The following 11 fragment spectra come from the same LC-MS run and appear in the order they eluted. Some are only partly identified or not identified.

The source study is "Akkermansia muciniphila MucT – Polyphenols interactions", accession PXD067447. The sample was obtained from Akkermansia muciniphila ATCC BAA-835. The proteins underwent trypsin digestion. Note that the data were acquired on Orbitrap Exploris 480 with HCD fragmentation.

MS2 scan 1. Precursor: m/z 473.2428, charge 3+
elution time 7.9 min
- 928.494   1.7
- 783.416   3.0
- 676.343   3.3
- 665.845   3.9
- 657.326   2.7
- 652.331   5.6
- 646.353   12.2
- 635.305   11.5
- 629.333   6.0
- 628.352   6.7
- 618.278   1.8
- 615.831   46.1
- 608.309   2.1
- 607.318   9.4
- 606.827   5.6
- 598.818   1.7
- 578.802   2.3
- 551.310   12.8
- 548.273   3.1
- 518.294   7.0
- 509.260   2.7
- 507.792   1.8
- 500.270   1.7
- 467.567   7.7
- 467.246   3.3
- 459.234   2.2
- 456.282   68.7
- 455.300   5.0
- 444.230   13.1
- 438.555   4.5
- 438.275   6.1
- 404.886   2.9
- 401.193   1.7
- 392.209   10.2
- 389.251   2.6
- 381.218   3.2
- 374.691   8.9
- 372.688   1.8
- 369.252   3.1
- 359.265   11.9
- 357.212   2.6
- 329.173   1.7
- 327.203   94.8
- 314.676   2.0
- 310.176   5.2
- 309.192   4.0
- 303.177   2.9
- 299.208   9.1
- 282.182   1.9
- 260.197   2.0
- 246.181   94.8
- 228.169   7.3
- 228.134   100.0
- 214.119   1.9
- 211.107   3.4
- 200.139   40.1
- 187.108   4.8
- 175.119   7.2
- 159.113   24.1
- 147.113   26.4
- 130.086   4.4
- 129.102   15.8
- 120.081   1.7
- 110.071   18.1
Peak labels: none
Match: no peptide assigned

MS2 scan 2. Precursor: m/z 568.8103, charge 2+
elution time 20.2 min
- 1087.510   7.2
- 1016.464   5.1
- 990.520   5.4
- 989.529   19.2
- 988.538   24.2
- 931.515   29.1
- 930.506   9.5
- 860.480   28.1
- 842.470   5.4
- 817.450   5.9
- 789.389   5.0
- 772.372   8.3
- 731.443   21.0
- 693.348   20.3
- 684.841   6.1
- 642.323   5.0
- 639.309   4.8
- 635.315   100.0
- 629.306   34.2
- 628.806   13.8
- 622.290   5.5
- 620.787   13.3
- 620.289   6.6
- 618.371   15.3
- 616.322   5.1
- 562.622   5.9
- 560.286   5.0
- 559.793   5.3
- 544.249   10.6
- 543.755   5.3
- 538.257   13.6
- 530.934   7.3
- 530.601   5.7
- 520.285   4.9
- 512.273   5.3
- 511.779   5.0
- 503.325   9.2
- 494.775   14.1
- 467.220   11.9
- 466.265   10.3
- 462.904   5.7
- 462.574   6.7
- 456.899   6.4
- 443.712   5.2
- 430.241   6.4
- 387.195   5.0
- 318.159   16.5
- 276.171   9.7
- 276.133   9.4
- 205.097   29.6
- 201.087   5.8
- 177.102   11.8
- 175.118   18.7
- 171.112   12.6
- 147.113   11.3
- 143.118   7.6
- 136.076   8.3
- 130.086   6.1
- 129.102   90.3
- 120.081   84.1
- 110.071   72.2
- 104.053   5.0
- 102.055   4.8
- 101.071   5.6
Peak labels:
102.06 immonium E
120.08 immonium F
129.10 y1-18
130.09 y1-17
147.11 y1
177.10 a2
205.10 b2
276.13 b3
466.27 y8^2
494.78 y9^2
503.33 y4
559.79 prec-17^2
731.44 y6
772.37 b7-17
789.39 b7
842.47 y7-18
860.48 y7
931.52 y8
988.54 y9
Match: FGAELDRLSK at M+1
Probability correct: 99%
Alternatives: -
Calculated monoisotopic mass: 1134.6033 Da
Explained intensity: 42%
Species: Akkermansia muciniphila

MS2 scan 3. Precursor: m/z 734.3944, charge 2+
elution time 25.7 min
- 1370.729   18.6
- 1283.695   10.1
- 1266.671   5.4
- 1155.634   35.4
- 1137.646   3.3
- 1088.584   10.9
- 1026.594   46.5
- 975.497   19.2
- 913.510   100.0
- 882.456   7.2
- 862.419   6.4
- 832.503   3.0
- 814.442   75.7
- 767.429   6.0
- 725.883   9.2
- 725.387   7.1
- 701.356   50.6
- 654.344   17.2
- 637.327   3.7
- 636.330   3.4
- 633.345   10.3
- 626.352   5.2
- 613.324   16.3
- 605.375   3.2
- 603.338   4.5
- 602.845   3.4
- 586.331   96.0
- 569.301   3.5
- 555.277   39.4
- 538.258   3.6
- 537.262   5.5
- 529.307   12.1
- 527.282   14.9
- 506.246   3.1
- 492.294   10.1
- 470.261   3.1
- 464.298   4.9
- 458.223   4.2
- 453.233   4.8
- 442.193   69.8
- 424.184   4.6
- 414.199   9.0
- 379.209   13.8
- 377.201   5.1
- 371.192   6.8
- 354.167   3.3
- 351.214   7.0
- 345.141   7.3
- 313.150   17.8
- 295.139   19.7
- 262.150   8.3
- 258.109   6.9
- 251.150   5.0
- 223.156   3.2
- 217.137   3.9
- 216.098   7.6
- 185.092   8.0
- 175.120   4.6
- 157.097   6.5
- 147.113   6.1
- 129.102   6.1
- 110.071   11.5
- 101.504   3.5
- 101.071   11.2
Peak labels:
101.07 immonium Q
157.10 a2
175.12 y1
185.09 b2
216.10 int(SQ)
258.11 int(QE)
262.15 y2
295.14 b3-18
313.15 b3
345.14 int(SQE)
371.19 int(QEI)
414.20 a4
424.18 b4-18
442.19 b4
458.22 int(SQEI)
470.26 int(QEIV)
527.28 a5
529.31 y5
537.26 b5-18
555.28 b5
569.30 y6-17
586.33 y6
626.35 a6
633.35 y12-18^2
636.33 b6-18
654.34 b6
701.36 y7
725.39 prec-18^2
725.88 prec-17^2
767.43 b7
814.44 y8
882.46 b8
913.51 y9
1026.59 y10
1155.63 y11
1266.67 y12-17
1283.70 y12
1370.73 y13
Match: PSQEIVLDGPGISR
Probability correct: 99%
Alternatives: -
Calculated monoisotopic mass: 1466.7729 Da
Precursor mass error: +0.9 ppm
Explained intensity: 82%
Species: Akkermansia muciniphila

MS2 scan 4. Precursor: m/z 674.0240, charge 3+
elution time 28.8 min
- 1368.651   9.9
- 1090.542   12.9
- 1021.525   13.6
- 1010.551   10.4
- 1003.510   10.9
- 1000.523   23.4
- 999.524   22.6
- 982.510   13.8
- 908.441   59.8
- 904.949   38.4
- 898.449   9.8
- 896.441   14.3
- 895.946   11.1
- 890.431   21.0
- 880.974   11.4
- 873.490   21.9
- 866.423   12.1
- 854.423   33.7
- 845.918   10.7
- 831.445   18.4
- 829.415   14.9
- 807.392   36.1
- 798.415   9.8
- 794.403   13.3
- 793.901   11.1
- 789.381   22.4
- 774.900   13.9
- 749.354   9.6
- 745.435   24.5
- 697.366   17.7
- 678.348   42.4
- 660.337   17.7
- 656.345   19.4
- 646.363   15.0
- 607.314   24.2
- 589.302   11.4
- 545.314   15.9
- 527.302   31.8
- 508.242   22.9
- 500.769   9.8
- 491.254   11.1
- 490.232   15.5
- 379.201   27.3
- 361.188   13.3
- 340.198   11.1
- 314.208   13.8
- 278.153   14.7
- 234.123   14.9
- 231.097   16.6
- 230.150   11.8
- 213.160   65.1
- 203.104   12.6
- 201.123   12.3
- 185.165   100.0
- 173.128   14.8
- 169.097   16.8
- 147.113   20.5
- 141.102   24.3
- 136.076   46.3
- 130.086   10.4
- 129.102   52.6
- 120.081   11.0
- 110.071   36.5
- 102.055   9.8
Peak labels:
102.06 immonium E
129.10 y1-18
130.09 y1-17
136.08 immonium Y
147.11 y1
173.13 int(VT-28)
185.17 a2
201.12 int(VT)
203.10 int(TE-28)
213.16 b2
231.10 int(TE)
278.15 y2
314.21 b3
340.20 int(PNK)
361.19 y3-18
379.20 y3
490.23 y4-18
508.24 y4
589.30 y5-18
607.31 y5
660.34 y6-18
678.35 y6
789.38 y7-18
807.39 y7
890.43 y8-18
908.44 y8
999.52 b9
1000.52 b9 M+1
1003.51 y9-18
1021.53 y9
1090.54 y10
Match: LVTPNKNYS(-h2o)ITEAVETMK
Probability correct: 85%
Alternatives: something unlisted (confidence 15%)
Calculated monoisotopic mass: 2019.0347 Da
Precursor mass error: +7.7 ppm
Explained intensity: 59%
Species: Akkermansia muciniphila

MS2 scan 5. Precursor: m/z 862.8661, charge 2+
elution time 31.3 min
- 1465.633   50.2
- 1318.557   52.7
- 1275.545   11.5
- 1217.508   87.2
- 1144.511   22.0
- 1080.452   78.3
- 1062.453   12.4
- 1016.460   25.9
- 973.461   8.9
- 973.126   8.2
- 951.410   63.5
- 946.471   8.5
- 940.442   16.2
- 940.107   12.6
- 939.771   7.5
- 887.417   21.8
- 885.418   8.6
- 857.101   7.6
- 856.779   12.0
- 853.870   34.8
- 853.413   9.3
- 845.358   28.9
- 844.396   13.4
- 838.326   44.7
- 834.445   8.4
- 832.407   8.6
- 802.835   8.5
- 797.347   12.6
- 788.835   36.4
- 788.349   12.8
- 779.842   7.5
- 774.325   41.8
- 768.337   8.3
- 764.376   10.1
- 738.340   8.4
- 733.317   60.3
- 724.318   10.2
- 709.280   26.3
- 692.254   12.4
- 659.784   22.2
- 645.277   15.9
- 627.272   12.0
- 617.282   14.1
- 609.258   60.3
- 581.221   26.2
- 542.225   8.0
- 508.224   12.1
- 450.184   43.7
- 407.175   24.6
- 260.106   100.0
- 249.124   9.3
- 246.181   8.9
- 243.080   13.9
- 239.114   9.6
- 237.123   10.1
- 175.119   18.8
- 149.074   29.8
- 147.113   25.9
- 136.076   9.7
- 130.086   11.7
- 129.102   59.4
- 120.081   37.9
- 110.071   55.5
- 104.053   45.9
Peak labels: none
Match: not identified

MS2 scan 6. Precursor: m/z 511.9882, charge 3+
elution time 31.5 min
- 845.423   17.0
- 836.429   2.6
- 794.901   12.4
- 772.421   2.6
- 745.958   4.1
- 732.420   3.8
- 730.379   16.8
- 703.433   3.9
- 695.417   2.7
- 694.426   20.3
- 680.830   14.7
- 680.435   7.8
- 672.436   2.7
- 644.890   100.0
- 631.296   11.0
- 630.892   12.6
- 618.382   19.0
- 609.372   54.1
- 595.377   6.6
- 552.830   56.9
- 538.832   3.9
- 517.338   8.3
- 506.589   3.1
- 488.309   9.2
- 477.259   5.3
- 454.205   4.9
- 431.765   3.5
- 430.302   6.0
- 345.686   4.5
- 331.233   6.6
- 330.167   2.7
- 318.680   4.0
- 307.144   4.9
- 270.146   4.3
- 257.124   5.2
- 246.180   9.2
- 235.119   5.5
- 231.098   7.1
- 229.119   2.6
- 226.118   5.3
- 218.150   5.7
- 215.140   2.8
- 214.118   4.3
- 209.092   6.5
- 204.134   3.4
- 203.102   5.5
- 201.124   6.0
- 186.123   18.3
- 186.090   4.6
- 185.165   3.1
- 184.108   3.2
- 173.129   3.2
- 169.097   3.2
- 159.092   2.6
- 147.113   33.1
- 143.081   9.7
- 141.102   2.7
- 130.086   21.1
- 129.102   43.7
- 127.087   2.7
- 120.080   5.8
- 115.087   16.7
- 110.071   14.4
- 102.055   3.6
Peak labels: none
Match: unassigned

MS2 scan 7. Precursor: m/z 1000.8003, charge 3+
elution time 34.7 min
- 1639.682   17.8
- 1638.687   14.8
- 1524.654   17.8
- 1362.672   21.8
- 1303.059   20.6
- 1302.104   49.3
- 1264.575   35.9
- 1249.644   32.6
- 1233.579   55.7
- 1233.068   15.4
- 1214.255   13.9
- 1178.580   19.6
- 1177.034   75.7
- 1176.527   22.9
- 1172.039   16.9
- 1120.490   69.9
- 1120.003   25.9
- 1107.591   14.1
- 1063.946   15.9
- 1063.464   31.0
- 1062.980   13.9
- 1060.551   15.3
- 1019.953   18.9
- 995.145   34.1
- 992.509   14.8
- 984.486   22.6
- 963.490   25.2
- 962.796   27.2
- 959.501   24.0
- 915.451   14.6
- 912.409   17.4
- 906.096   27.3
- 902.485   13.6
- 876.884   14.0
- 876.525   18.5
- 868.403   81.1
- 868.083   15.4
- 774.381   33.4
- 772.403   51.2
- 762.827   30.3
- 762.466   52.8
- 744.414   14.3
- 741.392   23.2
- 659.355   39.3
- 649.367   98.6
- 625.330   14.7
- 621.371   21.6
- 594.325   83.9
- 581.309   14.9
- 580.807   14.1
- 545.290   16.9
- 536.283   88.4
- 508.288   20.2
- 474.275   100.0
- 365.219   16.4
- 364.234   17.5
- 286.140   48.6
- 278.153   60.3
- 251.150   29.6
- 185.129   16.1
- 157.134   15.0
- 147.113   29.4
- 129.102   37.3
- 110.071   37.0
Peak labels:
110.07 immonium H
129.10 y1-18
147.11 y1
157.13 int(AL-28)
185.13 int(AL)
251.15 int(IH)
278.15 y2
286.14 b3
364.23 int(IIH)
474.28 y4
508.29 a5
536.28 b5
545.29 b11-18^2
580.81 b12-18^2
581.31 b12-18^2 M+1
621.37 a6
625.33 b13^2
649.37 b6
659.36 y6
762.83 y15-17^2
774.38 y7
902.49 y8
959.50 y9
995.15 prec-17^3
1060.55 y10
1107.59 b11
1176.53 y24^2
1233.07 y25^2
1249.64 b13
1638.69 y16
1639.68 y16 M+1
Match: DGIIHLINSGSAALD(-h2o)GCM(ox)ACTGKDGQPVMK
Probability correct: 55%
Alternatives: DGIIHLINSGSAALDGCM(ox)ACT(-h2o)GKDGQPVMK (confidence 10%); something unlisted (confidence 35%)
The peaks do not settle the modification site.

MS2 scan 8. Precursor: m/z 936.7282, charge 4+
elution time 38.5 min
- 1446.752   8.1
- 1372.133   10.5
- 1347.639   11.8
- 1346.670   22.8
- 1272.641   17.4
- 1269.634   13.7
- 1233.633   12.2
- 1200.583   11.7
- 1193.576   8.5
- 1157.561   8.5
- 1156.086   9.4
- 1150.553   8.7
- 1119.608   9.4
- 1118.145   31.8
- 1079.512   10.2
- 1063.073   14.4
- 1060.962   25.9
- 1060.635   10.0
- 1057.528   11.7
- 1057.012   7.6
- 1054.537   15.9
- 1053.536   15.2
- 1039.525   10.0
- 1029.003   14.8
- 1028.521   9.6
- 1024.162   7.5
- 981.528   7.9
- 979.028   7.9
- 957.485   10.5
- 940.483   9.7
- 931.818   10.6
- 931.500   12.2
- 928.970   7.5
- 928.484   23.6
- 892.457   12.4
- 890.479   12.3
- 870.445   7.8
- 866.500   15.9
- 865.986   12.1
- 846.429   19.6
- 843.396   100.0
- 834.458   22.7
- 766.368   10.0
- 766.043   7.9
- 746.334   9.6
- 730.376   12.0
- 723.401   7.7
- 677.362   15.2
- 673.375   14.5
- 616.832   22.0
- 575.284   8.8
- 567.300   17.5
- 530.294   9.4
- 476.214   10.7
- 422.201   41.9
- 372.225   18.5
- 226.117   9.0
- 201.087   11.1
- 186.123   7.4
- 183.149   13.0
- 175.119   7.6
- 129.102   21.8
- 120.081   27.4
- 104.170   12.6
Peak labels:
120.08 immonium F
175.12 y1
201.09 b2
422.20 y8^2
567.30 b10^2
575.28 y5
616.83 b11^2
673.38 b12^2
730.38 int(PKEIDF)
746.33 y7
834.46 b7
843.40 y8
931.50 b8
1053.54 y10
1054.54 y10 M+1
1150.55 y21^2
1157.56 b32^3
1200.58 y11
1272.64 b23^2
Match: EAHRLNIPVCVLVDTN(deam)ADPKEIDFPIPGNDDAVR
Probability correct: 35%
Alternatives: EAHRLNIPVCVLVDTNADPKEIDFPIPGNDDAVR at M+1 (confidence 25%); something unlisted (confidence 40%)
The 1 Da shift has two readings: isotope or deamidation.

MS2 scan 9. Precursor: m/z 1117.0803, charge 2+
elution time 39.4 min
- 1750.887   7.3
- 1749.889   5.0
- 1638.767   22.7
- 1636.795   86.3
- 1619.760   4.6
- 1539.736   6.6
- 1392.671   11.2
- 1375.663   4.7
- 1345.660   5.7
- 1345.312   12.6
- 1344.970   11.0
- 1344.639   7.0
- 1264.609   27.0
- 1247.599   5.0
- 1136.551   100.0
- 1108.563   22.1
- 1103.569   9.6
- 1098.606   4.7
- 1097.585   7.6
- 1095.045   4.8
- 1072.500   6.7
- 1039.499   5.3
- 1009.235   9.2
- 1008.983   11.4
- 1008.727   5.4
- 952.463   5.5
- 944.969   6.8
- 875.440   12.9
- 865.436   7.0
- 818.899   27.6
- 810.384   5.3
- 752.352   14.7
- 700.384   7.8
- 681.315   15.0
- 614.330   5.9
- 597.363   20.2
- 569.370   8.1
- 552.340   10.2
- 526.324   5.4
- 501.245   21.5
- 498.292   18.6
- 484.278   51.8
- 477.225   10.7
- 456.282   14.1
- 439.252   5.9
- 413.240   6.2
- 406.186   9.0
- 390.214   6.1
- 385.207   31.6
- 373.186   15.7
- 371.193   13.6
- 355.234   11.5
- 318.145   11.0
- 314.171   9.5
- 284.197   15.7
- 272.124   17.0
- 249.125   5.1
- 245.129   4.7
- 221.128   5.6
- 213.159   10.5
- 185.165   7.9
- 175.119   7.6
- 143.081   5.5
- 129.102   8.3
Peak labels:
143.08 int(AA)
175.12 y1
185.17 a2
213.16 b2
245.13 int(PF)
272.12 int(AAE)
284.20 b3
314.17 int(AEL)
355.23 b4
371.19 int(VAAE)
373.19 int(PFQ)
385.21 int(AAEL)
406.19 y3
456.28 a5
477.23 y4
484.28 b5
501.25 int(PFQQ)
569.37 a6
597.36 b6
681.32 y6
752.35 y7
810.38 y15-17^2
818.90 y15^2
865.44 y8
875.44 y16^2
952.46 y9
1039.50 y10
1108.56 prec-17^2
1136.55 y11
1264.61 y12
1392.67 y13
1539.74 y14
1619.76 y15-17
1636.80 y15
1749.89 y16
1750.89 y16 M+1
Match: IVAAELPFQQPSSLAGFAGC(pam)R
Probability correct: 75%
Alternatives: something unlisted (confidence 25%)

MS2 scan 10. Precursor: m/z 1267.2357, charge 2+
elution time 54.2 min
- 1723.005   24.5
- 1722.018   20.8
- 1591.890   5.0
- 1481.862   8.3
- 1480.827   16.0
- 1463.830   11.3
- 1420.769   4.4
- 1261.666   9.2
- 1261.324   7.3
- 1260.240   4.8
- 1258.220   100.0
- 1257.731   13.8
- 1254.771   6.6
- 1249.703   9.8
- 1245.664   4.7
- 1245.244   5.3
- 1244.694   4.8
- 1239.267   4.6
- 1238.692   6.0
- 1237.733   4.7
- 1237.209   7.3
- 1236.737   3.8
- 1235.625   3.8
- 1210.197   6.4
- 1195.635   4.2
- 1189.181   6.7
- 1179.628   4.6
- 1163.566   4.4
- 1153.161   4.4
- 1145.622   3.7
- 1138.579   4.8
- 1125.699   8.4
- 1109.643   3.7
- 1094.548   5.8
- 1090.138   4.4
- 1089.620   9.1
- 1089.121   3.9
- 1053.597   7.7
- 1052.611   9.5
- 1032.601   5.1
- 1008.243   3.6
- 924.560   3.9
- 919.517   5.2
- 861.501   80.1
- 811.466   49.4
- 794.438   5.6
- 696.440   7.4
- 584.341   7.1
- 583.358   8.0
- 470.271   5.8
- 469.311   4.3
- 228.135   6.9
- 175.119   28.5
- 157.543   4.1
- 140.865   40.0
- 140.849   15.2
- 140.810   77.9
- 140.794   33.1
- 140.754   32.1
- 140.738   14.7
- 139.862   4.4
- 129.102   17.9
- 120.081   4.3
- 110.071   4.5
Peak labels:
175.12 y1
228.14 b2
469.31 int(IKNL)
470.27 b4
583.36 b5
696.44 b6
794.44 b7-17
811.47 b7
861.50 y15^2
924.56 b8
1052.61 b9
1089.12 y19^2
1089.62 y19^2 M+1
1125.70 y10
1153.16 y20^2
1236.74 y11-18
1237.73 y11-17
1254.77 y11
1257.73 prec-18^2
1258.22 prec-17^2
1261.67 b11-17
1463.83 y13-17
1480.83 y13
1591.89 b14
1722.02 y15
Match: NIKNLLDLQPEEAIAAILRLER at M+1
Probability correct: 99%
Alternatives: -
Calculated monoisotopic mass: 2531.4435 Da
Explained intensity: 50%
Species: Akkermansia muciniphila

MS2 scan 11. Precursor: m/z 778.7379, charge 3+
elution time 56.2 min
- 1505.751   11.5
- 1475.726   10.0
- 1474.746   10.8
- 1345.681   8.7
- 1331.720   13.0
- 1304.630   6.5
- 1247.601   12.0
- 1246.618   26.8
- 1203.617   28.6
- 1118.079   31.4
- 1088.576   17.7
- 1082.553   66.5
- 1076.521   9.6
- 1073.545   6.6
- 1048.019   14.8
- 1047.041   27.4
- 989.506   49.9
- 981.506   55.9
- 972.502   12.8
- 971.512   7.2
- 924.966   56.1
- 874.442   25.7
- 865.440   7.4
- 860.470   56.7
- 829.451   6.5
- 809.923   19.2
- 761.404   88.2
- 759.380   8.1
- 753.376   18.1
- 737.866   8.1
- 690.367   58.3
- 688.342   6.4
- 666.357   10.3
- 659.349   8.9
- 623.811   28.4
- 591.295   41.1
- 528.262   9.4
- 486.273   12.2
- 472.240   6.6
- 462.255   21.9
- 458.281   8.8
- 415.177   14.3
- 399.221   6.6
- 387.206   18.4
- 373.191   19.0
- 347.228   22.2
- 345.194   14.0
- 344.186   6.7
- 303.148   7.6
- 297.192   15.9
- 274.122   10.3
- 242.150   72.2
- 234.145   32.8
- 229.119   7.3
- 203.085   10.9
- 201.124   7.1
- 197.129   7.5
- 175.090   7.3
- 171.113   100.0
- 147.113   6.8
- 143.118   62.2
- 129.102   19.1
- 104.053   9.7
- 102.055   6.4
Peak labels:
102.06 immonium E
104.05 immonium M
129.10 y1-18
143.12 a2
147.11 y1
171.11 b2
175.09 int(AM-28)
201.12 int(IS)
203.09 int(AM)
229.12 int(VE)
234.15 y2
242.15 b3
274.12 int(AAM)
303.15 int(C(pam)K)
345.19 a4
347.23 y3
373.19 b4
387.21 int(AAML)
399.22 int(VEVA)
458.28 a5
462.26 y4
472.24 int(KDVE)
486.27 b5
591.30 y5
623.81 b11^2
666.36 y12^2
690.37 y6
737.87 b13^2
753.38 y13^2
761.40 y7
809.92 y14^2
829.45 b8
860.47 y8
865.44 y15-18^2
874.44 y15^2
924.97 y16^2
971.51 y9-18
972.50 y9-17
981.51 y17^2
989.51 y9
1047.04 y18^2
1073.55 y19-18^2
1082.55 y19^2
1088.58 y10
1118.08 y20^2
1203.62 y11
1246.62 b11
1331.72 y12
1345.68 b12
1474.75 b13
1505.75 y13
Match: VAAMLTELC(pam)KDVEVAVEDISK
Probability correct: 90%
Alternatives: -
Calculated monoisotopic mass: 2333.1858 Da
Precursor mass error: +2.6 ppm
Explained intensity: 91%
Species: Akkermansia muciniphila